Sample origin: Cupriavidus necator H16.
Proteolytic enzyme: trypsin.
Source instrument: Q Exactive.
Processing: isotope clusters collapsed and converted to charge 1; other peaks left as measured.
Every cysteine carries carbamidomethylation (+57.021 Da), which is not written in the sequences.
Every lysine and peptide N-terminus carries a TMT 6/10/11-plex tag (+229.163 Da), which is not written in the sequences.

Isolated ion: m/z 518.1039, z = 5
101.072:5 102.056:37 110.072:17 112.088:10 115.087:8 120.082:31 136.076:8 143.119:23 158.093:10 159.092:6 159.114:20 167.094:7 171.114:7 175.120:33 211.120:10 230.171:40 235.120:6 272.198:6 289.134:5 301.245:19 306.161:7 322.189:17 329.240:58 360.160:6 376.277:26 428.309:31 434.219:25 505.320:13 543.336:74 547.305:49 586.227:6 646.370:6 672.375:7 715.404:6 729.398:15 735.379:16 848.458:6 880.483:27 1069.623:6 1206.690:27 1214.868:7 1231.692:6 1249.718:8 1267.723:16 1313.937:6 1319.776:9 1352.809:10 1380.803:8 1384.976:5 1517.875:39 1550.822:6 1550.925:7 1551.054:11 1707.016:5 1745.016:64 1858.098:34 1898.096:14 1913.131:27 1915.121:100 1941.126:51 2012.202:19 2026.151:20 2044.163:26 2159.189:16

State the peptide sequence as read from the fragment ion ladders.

The neutral mass of the precursor (m/z 518.1039, 5+) is 2585.483 Da.

The y ions, taken from the C-terminus, build up from water plus a proton (19.018):
y1 175.120: +156.102 = R
y2 306.161: +131.041 = M
y3 434.219: +128.058 = Q
y4 547.305: +113.086 = L/I
y5 646.370: +99.065 = V
y7 880.483: +234.113 = a gap, perhaps A + Y, or F + S, or H + P
y? 1206.690: +326.207 = residues left unassigned
y? 1319.776: +113.086 = L/I
y? 1517.875: +198.099 = a gap, perhaps P + T
y? 1745.016: +227.141 = a gap, perhaps A + R, or L/I + N, or Q + V
y? 1858.098: +113.082 = L/I
y? 1915.121: +57.023 = G
y? 2044.163: +129.042 = E
y? 2159.189: +115.026 = D
From the end of the y ladder to the whole peptide (MH+): 427.30 = a mass that would fit V + V, after taking off the terminal +229.16

b ladder, starting at 1.007 for a proton, read from the N-terminus:
b1 329.240: +328.233 = V with the terminal +229.16
b2 428.309: +99.069 = V
b3 543.336: +115.027 = D
b4 672.375: +129.039 = E
b5 729.398: +57.023 = G
b? 1069.623: +340.225 = residues left unassigned
b? 1267.723: +198.100 = a gap, perhaps P + T
b? 1380.803: +113.080 = L/I
b? 1550.925: +170.122 = a gap, perhaps A + V, or G + L/I
b? 1707.016: +156.091 = R
b? 1941.126: +234.110 = a gap, perhaps A + Y, or F + S, or H + P

Together the steps give VVDEGL[227.141 Da][198.100 Da]L[170.122 Da]R[234.110 Da]VLQMR, with each open stretch written as its mass. Each L may be isoleucine.

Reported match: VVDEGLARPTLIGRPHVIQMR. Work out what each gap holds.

Gap 227.141 -> AR (227.138)
Gap 198.100 -> PT (198.100)
Gap 170.122 -> IG (170.106)
Gap 234.110 -> PH (234.112)
Calculated mass 2585.479 Da; observed 2585.483 Da.

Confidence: secure
Assignments:
m/z 175.120: y1
m/z 306.161: y2
m/z 434.219: y3
m/z 547.305: y4
m/z 646.370: y5
m/z 880.483: y7
m/z 1206.690: y10
m/z 1319.776: y11
m/z 1517.875: y13
m/z 1745.016: y15
m/z 1858.098: y16
m/z 1915.121: y17
m/z 2044.163: y18
m/z 2159.189: y19
m/z 329.240: b1
m/z 428.309: b2
m/z 543.336: b3
m/z 672.375: b4
m/z 729.398: b5
m/z 1069.623: b8
m/z 1267.723: b10
m/z 1380.803: b11
m/z 1550.925: b13
m/z 1707.016: b14
m/z 1941.126: b16
m/z 158.093: y1-NH3
m/z 289.134: y2-NH3
m/z 1898.096: y17-NH3
m/z 2026.151: y18-H2O
m/z 1249.718: b10-H2O
m/z 301.245: a1
m/z 1352.809: a11
m/z 1913.131: a16
m/z 143.119: internal GL-CO
m/z 171.114: internal GL
m/z 235.120: internal PH
m/z 101.072: imm. Q
m/z 102.056: imm. E
m/z 110.072: imm. H
m/z 112.088: imm. R-NH3
m/z 230.171: intact tag